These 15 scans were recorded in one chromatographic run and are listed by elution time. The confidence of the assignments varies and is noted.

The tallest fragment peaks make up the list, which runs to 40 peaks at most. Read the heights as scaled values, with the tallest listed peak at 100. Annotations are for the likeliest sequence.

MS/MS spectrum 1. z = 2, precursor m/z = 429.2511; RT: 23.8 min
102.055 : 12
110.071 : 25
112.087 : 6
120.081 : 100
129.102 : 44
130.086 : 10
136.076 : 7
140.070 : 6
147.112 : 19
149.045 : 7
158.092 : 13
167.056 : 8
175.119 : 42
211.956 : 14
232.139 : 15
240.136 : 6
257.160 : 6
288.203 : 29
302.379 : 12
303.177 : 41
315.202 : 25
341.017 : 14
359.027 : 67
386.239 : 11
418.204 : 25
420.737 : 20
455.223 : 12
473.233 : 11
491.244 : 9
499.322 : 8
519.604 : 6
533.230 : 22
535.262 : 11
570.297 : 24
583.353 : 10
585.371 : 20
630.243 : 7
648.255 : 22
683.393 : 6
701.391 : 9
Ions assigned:
y1 +R	175.119
y2 +L	288.203
y6	701.391
b5	570.297
y1-NH3	158.092
p-NH3++	420.737
imm(E)	102.055
imm(R-NH3)	112.087
Rank 1: RNVAELR
ID confidence: favoured

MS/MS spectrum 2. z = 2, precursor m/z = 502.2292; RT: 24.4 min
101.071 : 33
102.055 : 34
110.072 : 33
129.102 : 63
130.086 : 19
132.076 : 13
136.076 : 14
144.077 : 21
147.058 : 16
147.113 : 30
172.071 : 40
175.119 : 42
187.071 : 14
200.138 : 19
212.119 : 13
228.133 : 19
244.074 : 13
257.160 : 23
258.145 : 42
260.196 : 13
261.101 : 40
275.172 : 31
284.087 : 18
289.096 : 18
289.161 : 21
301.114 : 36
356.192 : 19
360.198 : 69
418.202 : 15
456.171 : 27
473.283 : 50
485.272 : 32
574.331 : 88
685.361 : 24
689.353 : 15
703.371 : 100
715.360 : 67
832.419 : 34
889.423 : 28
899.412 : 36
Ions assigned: no assignments
Rank 1: no confident match

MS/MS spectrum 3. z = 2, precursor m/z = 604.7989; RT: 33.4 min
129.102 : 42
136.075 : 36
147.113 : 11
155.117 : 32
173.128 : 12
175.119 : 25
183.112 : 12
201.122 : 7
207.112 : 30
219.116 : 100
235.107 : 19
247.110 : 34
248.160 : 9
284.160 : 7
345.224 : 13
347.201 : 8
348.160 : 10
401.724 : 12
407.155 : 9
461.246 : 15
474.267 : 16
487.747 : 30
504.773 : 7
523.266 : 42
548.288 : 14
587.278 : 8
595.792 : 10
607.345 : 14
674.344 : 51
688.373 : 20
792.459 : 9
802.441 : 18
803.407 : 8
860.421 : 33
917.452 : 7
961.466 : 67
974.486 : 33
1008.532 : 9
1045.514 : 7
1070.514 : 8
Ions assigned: no assignments
Rank 1: none found
Seems to contain ions of: M(+15.99)VTGDNINTAR/2 at m/z 604.29, with y1 175.119, b2 247.110, y3 347.201, b3 348.160, y4 461.246, y6 688.373, y7 803.407, y8 860.421, y9 961.466

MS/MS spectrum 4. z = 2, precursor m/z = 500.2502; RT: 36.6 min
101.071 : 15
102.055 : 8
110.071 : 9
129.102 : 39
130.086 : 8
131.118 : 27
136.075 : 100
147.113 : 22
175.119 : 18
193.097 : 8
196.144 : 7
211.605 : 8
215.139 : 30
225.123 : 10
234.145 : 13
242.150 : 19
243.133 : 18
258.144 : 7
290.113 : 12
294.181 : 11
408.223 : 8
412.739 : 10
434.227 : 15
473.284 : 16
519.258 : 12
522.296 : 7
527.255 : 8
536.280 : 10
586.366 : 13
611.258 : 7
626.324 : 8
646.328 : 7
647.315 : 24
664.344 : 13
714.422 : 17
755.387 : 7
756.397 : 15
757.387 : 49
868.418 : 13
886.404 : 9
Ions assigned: no assignments
Rank 1: unassigned

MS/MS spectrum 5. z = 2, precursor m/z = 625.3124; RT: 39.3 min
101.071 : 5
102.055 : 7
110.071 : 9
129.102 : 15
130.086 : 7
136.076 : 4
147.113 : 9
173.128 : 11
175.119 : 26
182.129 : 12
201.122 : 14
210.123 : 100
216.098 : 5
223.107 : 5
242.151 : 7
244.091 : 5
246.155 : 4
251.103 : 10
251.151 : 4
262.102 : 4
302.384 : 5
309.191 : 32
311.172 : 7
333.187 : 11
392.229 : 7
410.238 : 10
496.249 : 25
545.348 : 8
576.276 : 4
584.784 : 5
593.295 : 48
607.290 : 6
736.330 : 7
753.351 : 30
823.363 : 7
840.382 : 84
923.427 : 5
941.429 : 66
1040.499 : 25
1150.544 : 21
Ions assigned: no assignments
Rank 1: no confident match

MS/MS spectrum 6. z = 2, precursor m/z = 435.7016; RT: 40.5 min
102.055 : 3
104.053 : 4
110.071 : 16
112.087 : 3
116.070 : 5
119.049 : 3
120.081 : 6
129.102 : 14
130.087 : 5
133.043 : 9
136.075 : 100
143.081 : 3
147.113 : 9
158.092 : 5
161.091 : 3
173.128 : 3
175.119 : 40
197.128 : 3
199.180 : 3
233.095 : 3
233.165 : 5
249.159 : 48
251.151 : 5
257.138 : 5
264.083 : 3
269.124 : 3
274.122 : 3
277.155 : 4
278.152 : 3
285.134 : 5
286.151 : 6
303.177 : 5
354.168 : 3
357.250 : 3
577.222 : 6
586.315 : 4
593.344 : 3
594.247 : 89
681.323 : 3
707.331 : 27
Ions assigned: no assignments
Rank 1: unassigned

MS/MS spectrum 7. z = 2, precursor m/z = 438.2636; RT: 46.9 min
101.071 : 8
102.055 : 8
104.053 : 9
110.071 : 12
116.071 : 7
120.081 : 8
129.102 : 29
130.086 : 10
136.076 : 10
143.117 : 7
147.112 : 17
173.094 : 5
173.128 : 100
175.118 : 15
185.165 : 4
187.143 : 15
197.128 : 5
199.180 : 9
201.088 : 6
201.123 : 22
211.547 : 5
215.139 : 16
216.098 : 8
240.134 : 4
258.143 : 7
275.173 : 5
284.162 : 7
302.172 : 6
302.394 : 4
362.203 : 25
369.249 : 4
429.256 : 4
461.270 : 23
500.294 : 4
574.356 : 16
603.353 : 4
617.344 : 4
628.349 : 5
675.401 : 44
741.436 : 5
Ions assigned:
y1 +K	147.112
y2 +Q	275.173
y3 +S	362.203
y4 +V	461.270
y5 +L	574.356
y6 +T	675.401
b2 +SL	201.123
b3 +T	302.172
y1-H2O	129.102
y1-NH3	130.086
y2-NH3	258.143
b3-H2O	284.162
a2	173.128
p-H2O++	429.256
internal LT-CO	187.143
internal LT-H2O	197.128
internal LT	215.139
internal SQ	216.098
imm(Q)	101.071
Rank 1: SLTLVSQK
ID confidence: secure

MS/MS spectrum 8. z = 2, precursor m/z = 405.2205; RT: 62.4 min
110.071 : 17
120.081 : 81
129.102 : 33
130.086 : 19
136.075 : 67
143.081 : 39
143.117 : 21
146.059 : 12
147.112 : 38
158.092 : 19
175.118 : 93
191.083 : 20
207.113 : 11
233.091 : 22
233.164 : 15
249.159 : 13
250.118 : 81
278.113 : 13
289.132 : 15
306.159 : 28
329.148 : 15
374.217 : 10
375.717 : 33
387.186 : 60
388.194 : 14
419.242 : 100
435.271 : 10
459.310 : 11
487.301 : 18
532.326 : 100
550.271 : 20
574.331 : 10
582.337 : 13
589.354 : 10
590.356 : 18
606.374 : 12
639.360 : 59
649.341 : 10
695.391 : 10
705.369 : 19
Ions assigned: no assignments
Rank 1: unknown

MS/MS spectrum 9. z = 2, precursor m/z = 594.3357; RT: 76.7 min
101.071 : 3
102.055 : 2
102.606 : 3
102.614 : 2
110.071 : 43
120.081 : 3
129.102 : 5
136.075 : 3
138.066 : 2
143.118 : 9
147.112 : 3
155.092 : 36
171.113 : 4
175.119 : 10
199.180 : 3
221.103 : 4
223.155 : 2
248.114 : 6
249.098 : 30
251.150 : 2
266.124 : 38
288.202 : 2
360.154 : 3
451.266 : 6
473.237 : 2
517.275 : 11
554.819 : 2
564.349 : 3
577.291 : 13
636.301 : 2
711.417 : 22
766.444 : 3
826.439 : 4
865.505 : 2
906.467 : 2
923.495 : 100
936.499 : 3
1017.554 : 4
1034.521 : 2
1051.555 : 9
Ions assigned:
y1 +K	147.112
y9	1017.554
b2 +AV	171.113
y1-H2O	129.102
a2	143.118
Rank 1: AVSNINTLLDK
ID confidence: uncertain
Likely co-fragmented peptide: HQPDFIYLR/2 at m/z 594.81, with y1 175.119, b2 266.124, y2 288.202, y3 451.266, y4 564.349, y5 711.417, y6 826.439, y7 923.495, y8 1051.555

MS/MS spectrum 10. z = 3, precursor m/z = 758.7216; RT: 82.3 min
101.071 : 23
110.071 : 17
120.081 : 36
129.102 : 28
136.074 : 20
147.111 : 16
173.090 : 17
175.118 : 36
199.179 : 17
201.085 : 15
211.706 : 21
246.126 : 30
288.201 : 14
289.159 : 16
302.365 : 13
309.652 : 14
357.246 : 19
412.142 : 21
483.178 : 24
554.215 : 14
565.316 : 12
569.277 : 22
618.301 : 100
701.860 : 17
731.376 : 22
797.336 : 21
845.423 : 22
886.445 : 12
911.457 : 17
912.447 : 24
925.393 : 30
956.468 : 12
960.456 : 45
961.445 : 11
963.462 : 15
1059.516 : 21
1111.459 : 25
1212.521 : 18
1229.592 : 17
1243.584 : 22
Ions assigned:
y1 +R	175.118
y5	618.301
y5++	309.652
y6 +L	731.376
y7 +N	845.423
y8 +D	960.456
y9 +V	1059.516
b2 +AE	201.085
b9-H2O	956.468
a2	173.090
imm(Q)	101.071
y8 M+1	961.445
Rank 1: AETNLKETSLQVDNLPQSMR
ID confidence: probable
Taxon: Mus musculus

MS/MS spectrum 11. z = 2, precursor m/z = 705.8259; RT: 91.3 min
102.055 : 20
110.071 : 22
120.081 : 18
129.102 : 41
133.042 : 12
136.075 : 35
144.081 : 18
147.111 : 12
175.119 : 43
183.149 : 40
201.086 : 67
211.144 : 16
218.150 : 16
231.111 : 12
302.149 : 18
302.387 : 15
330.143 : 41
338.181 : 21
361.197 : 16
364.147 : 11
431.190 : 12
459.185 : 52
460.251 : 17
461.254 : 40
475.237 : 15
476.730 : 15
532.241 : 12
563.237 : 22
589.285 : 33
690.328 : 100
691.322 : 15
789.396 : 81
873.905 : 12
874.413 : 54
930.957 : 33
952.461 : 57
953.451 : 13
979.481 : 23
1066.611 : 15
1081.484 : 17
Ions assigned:
y1 +R	175.119
y8	952.461
y8++	476.730
y9 +E	1081.484
y9-H2O++	532.241
imm(E)	102.055
y8 M+1	953.451
Rank 1: TVEEVTEM(+15.99)DSVR
ID confidence: favoured

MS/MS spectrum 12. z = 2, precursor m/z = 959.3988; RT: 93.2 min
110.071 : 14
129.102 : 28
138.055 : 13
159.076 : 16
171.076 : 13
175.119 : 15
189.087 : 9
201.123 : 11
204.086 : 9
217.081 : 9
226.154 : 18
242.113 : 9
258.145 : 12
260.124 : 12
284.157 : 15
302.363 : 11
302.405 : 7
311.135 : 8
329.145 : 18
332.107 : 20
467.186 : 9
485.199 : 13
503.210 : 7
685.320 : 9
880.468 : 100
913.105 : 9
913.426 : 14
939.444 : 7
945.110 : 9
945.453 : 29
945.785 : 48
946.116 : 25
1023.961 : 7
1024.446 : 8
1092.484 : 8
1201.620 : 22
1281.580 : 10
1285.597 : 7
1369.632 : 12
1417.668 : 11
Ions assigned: no assignments
Rank 1: none found

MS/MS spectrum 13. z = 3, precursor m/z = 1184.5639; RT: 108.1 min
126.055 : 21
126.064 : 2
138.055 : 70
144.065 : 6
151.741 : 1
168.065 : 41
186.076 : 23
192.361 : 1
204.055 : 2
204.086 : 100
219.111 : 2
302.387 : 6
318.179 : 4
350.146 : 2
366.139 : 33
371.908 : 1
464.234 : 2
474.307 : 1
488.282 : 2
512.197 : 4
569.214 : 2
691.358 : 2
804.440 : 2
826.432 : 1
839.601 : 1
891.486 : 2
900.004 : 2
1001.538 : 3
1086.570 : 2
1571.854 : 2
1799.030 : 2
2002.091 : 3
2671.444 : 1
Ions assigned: no assignments
Rank 1: not identified

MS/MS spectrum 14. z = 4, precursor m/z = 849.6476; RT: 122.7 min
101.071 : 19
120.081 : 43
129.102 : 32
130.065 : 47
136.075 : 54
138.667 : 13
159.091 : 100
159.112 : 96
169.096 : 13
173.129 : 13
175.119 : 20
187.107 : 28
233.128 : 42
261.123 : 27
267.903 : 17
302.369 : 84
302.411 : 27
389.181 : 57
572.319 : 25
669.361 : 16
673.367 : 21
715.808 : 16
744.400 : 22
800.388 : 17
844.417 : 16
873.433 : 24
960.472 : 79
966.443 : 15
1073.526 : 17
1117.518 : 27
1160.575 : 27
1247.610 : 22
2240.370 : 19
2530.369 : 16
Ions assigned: no assignments
Rank 1: unidentified

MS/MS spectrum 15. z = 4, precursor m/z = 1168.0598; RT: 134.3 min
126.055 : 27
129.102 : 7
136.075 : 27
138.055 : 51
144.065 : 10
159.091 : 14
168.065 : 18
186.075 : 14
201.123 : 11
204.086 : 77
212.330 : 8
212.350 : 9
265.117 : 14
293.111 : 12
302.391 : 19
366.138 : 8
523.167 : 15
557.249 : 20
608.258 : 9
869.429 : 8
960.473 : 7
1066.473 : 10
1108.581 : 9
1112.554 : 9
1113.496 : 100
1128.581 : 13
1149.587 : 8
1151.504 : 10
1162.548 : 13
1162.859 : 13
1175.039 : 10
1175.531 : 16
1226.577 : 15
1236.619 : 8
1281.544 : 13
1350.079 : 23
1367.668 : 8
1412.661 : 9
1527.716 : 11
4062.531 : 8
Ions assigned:
y9	1113.496
y9++	557.249
y10 +I	1226.577
y11 +W	1412.661
y19++	1175.039
b2 +YE	293.111
b4 +DD	523.167
y1-H2O	129.102
y17-NH3++	1066.473
a2	265.117
imm(Y)	136.075
imm(W)	159.091
y19++ M+1	1175.531
Rank 1: YEDDITNGDKPLSFGISLQNISLQTTDQYWIPC(+57.02)LHDNTEK
ID confidence: uncertain

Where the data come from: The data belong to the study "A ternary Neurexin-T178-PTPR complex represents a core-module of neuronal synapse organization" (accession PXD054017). The study's record names Mus musculus and Rattus norvegicus. The sample: material: brain membrane fraction; treatment: none (input membranes); method: Q Exactive HF-X, HCD top25. The enzyme used for digestion was trypsin. Ions fragmented via HCD.